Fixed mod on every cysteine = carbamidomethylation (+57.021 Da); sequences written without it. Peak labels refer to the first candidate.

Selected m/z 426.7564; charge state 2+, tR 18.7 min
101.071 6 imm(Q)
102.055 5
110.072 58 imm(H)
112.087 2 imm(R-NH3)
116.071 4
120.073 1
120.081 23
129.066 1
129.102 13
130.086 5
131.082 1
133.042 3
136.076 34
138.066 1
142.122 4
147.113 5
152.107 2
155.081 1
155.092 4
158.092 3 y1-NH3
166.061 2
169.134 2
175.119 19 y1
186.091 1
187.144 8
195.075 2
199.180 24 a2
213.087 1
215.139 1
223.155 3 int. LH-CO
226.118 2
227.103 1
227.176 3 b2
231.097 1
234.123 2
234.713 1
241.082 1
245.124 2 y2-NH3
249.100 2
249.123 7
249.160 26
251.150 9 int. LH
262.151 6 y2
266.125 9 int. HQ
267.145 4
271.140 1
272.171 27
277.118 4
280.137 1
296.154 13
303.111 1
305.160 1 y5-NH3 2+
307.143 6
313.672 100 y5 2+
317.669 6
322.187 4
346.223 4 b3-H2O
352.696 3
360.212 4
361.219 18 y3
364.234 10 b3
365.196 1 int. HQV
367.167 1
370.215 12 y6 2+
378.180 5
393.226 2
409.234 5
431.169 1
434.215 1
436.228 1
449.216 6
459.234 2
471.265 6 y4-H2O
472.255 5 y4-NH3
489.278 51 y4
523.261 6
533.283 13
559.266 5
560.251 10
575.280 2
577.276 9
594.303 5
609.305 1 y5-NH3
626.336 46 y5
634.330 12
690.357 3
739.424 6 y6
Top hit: LLHQVSR
Est. probability: 0.99
Competing matches: none found
Chemical formula: C37H65N13O10 | Calculated monoisotopic mass: 851.4977 Da | Precursor mass error: +0.6 ppm | Matched intensity: 55% | Protein: Beta-1,4-galactosyltransferase 4 (B4GALT4, O60513) | Position in protein: 304-310 | Order taken from the database: none

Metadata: Organism(s): Homo sapiens. Conditions of this sample: material: tumor tissue; clinical group: adamantinomatous craniopharyngioma. The protease here was trypsin. Instrument: Q Exactive Plus (fragmentation by HCD).